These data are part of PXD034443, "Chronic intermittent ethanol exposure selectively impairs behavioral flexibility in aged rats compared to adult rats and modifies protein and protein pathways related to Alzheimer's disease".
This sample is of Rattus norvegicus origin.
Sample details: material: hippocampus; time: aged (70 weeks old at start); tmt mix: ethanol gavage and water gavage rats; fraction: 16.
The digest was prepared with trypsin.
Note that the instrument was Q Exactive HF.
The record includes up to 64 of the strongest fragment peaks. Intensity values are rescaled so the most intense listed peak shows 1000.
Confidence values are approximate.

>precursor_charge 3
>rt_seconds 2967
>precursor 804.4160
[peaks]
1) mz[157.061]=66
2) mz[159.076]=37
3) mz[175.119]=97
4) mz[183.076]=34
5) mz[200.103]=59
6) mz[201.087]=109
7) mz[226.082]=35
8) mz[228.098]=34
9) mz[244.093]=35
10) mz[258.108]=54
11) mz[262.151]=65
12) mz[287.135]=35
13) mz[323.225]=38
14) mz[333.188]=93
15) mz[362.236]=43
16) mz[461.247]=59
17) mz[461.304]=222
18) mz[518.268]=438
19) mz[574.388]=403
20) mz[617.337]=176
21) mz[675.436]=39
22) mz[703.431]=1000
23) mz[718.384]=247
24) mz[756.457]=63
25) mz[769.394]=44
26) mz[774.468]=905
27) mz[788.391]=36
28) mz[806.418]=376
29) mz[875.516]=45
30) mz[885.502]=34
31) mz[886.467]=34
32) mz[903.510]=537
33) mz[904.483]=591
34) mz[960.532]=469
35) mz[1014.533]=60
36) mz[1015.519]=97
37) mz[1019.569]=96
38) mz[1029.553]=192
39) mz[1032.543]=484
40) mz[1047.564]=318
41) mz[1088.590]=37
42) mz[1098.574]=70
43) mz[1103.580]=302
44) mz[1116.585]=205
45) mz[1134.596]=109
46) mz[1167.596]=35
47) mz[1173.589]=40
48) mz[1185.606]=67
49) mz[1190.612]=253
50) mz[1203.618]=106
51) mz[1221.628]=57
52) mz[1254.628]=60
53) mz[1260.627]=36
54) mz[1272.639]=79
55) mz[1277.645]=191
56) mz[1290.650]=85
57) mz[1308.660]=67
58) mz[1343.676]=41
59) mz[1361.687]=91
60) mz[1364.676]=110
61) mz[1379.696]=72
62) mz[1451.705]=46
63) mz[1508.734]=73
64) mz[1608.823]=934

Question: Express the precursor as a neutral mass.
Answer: 2410.226 Da, obtained as 3 × (m/z − 1.00728).

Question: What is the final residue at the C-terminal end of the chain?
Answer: R, that is, arginine.

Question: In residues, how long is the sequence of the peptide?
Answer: 22 residues.

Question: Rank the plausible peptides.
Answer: (+304.21)-GVLEAEGSSSSAQVSTVGQASR
Estimated confidence: confident

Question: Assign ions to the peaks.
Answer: internal-SA (159.076) | y1 (175.119) | internal-EA-18 (183.076) | internal-AQ (200.103) | internal-EA (201.087) | internal-AEG (258.108) | y2 (262.151) | internal-SAQ (287.135) | y3 (333.188) | b1 (362.236) | y4 (461.247) | b2 (461.304) | y5 (518.268) | b3 (574.388) | y6 (617.337) | a4 (675.436) | b4 (703.431) | y7 (718.384) | b5-18 (756.457) | b5 (774.468) | y8-17 (788.391) | a6 (875.516) | b6-18 (885.502) | y9-18 (886.467) | b6 (903.510) | y9 (904.483) | b7 (960.532) | y10-18 (1014.533) | y10-17 (1015.519) | a8 (1019.569) | b8-18 (1029.553) | y10 (1032.543) | b8 (1047.564) | y11 (1103.580) | b9-18 (1116.585) | b9 (1134.596) | y12-17 (1173.589) | y12 (1190.612) | b10-18 (1203.618) | b10 (1221.628) | y13-17 (1260.627) | y13 (1277.645) | b11-18 (1290.650) | b11 (1308.660) | b12-18 (1361.687) | y14 (1364.676) | b12 (1379.696) | y15 (1451.705) | y16 (1508.734)

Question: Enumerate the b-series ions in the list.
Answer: b1, b2, b3, b4, b5, b6, b7, b8, b9, b10, b11 and b12.

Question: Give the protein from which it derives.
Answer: Trinucleotide repeat containing adaptor 6B (Tnrc6b, A0A0G2K6R0), residues 359 to 380 (other genes whose proteins hold it: 1).

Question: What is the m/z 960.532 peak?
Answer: Ion b7 is the peak at m/z 960.532: the first 7 residues (GVLEAEG), charge 1+.